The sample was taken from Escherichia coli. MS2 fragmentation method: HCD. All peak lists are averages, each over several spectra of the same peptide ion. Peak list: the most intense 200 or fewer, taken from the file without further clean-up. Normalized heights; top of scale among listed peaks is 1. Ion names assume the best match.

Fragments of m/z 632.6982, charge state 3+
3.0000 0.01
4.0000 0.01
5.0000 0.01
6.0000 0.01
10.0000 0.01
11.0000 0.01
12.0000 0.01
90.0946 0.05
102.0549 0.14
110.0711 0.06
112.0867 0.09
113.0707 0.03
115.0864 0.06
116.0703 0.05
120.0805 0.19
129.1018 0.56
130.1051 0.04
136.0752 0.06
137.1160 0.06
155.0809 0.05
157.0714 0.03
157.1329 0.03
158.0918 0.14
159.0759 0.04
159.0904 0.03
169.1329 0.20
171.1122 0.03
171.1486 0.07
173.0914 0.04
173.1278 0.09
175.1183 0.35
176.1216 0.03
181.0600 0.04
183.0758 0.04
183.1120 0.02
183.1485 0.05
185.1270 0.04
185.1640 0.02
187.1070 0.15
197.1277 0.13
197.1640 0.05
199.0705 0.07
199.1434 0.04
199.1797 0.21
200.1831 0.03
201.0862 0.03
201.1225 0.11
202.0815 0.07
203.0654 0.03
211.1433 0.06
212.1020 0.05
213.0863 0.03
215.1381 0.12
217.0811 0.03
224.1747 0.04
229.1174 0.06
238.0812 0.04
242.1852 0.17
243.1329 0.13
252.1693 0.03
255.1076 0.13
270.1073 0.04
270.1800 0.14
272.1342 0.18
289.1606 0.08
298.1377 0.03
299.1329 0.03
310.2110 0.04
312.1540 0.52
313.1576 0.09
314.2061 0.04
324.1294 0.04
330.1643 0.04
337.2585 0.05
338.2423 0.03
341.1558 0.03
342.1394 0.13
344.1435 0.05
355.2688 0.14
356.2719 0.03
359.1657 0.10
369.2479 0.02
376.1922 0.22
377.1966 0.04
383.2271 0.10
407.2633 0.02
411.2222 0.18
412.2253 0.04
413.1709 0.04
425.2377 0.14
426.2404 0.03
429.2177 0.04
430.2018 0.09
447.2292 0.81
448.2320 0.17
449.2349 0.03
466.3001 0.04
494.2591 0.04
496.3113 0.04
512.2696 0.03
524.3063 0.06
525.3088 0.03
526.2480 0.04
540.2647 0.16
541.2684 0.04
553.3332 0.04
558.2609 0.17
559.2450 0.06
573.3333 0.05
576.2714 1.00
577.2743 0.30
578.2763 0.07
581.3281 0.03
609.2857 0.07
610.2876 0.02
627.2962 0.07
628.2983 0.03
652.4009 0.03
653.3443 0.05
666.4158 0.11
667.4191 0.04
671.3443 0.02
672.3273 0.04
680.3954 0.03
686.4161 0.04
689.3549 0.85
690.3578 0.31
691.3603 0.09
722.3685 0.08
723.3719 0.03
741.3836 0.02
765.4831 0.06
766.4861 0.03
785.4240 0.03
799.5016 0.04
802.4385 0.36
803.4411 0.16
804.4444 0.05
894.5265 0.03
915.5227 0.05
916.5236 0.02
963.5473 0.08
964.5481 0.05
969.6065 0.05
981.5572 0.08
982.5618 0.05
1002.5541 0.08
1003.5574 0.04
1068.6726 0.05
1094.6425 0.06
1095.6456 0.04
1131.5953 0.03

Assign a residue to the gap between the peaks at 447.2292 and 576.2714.
The two peaks differ by 129.0422; this matches glutamate (E), residue mass 129.0426.

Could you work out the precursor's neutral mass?
1895.073 Da, found by subtracting 1.00728 from the m/z and multiplying the difference by 3.

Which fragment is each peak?
576.2714 [y(5)], 689.3549 [y(6)], 447.2292 [y(4)], 312.1540 [int PVD], 802.4385 [y(7)], 175.1183 [y(1)], 690.3578 [y(6) isotope], 577.2743 [y(5) isotope], 376.1922 [y(3)], 169.1329 [b(3)-H2O++], 411.2222 [int PVDV], 272.1342 [y(2)-NH3], 448.2320 [y(4) isotope], 558.2609 [y(5)-H2O], 242.1852 [b(2)], 803.4411 [y(7) isotope], 540.2647 [int PVDVE], 158.0918 [y(1)-NH3], 102.0549 [imm(E)], 355.2688 [b(3)], 425.2377 [int LPVD], 243.1329 [int IE], 197.1277 [int PV], 215.1381 [int IE-CO], 201.1225 [int SL], 666.4158 [b(6)], 359.1657 [y(3)-NH3], 430.2018 [y(4)-NH3], 691.3603 [y(6) 2nd isotope], 173.1278 [int SL-CO], 313.1576 [int PVD isotope], 112.0867 [imm(R-NH3)], 963.5473 [b(9)-H2O], 289.1606 [y(2)], 981.5572 [b(9)], 1002.5541 [y(9)], 578.2763 [y(5) 2nd isotope], 202.0815 [int SN], 627.2962 [int PVDVES], 199.0705 [int ES-H2O], 211.1433 [int LP], 765.4831 [b(7)], 229.1174 [int VE], 1094.6425 [b(10)], 559.2450 [y(5)-NH3], 183.1485 [int LP-CO], 915.5227 [y(8)], 804.4444 [y(7) 2nd isotope], 337.2585 [b(3)-H2O], 344.1435 [int DVE], 964.5481 [b(9)-H2O isotope], 982.5618 [b(9) isotope], 672.3273 [y(6)-NH3], 412.2253 [int PVDV isotope], 667.4191 [b(6) isotope], 541.2684 [int PVDVE isotope], 429.2177 [y(4)-H2O], 1003.5574 [y(9) isotope], 159.0759 [int AS], 330.1643 [int ESL], 173.0914 [int EA-CO], 1095.6456 [b(10) isotope], 224.1747 [b(2)-H2O], 183.0758 [int EA-H2O], 377.1966 [y(3) isotope], 314.2061 [int SLL], 310.2110 [int LPV], 449.2349 [y(4) 2nd isotope], 217.0811 [int ES], 201.0862 [int EA], 426.2404 [int LPVD isotope], 652.4009 [b(12)-NH3++], 766.4861 [b(7) isotope], 1131.5953 [y(10)], 894.5265 [b(8)], 628.2983 [int PVDVES isotope], 356.2719 [b(3) isotope], 338.2423 [b(3)-NH3], 176.1216 [y(1) isotope], 916.5236 [y(8) isotope], 671.3443 [y(6)-H2O], 183.1120 [int SL-H2O]

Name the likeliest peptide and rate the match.
LKLPVDVESLLIEASNR (prob. 99%)

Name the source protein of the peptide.
Relaxosome protein TraY (traY, P06627), residues 16 to 32.

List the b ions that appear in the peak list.
b2, b3, b6, b7, b8, b9 and b10.